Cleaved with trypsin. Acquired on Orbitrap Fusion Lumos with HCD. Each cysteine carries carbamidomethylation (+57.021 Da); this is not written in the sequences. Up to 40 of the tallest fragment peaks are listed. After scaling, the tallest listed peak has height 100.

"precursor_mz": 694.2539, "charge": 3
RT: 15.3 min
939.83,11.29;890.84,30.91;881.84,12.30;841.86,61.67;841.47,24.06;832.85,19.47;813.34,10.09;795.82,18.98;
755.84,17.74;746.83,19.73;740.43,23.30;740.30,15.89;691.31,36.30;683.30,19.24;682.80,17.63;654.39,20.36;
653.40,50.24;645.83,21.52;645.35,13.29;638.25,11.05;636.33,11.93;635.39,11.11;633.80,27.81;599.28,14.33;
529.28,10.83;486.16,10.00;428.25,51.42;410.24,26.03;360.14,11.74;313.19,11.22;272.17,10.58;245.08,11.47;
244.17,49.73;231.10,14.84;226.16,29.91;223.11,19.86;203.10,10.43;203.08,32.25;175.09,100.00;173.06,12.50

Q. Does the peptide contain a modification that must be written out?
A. Yep: phosphorylation on S7 and phosphorylation on S10.

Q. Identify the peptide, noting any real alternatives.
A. AMGDEDS[Phospho]GDS[Phospho]DTSPKPSPK [95%]

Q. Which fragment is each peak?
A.
173.06	int. GD
175.09	a2
203.08	b2
226.16	y2-H2O
244.17	y2
245.08	int. DE
313.19	y3-H2O
410.24	y4-H2O
428.25	y4
599.28	y12-H3PO4(2+)
635.39	y6-H2O
653.40	y6
740.30	y14-H3PO4(2+)
740.43	y7
841.47	y8
890.84	y17-H3PO4(2+)
939.83	y17(2+)